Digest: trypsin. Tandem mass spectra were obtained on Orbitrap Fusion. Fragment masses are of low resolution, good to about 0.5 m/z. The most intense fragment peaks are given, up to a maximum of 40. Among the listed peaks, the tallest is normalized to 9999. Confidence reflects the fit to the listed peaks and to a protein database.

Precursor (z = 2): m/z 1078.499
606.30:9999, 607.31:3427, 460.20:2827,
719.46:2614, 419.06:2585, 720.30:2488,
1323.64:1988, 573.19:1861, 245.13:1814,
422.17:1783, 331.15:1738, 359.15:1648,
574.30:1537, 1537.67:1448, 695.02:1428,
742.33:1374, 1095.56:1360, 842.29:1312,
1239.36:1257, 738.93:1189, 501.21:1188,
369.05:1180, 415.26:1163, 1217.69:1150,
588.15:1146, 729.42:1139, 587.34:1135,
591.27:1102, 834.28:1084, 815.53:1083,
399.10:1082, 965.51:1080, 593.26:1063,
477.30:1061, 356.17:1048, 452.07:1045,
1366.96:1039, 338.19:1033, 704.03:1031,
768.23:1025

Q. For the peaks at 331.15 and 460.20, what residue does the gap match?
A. Peak-to-peak difference 129.05; matches glutamate (E), residue mass 129.04.

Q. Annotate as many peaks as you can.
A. [(331.15, "b3"), (422.17, "y3"), (460.20, "b4"), (606.30, "y5"), (607.31, "y5+i"), (719.46, "y6"), (720.30, "b6"), (965.51, "y8"), (1323.64, "y11")]

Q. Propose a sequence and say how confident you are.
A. GLC(cam)EEMLNMLMDIPSFQK (high, 95%)

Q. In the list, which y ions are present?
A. y3, y5, y6, y8 and y11.